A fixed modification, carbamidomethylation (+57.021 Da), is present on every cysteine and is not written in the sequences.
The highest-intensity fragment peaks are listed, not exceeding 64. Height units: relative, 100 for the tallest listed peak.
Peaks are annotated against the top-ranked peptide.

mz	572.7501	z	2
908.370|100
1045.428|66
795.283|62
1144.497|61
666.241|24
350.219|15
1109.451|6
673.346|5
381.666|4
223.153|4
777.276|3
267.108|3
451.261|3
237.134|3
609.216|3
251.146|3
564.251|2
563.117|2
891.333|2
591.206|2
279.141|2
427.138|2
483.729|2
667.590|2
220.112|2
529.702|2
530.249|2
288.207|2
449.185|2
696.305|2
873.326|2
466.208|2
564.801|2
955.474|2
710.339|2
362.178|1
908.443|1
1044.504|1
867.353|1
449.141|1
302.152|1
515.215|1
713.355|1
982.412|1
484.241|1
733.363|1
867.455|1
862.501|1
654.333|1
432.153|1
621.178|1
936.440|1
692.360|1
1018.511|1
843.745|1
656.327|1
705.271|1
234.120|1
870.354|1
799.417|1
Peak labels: 449.185 -> y4, 609.216 -> y5 +C, 666.241 -> y6 +G, 795.283 -> y7 +E, 908.370 -> y8 +L, 1045.428 -> y9 +H, 237.134 -> b2 +VH, 350.219 -> b3 +L, 696.305 -> b6 +EGC, 777.276 -> y7-H2O, 891.333 -> y8-NH3, 1144.497 -> parent
Putative IDs:
1) VHLEGCCGGR [confident, 99%]
Molecular formula: C44H73N17O15S2; Precursor mass error: -5.0 ppm; Intensity explained: 79%; Backbone bonds with an ion: 6 of 9; Organism: Mus musculus

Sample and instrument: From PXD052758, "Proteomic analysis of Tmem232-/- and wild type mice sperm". Biological source: Mus musculus. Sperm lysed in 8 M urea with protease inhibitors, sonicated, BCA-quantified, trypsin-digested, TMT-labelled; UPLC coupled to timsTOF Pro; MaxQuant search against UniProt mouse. Experimental condition: material: sperm from caudal epididymis; time: 8 weeks old; multiplexed genotypes: Tmem232 knockout and wild type. Enzyme used for proteolysis: trypsin. MS used: timsTOF Pro. Fragment m/z values are singly charged equivalents where a charge could be assigned, and as recorded otherwise.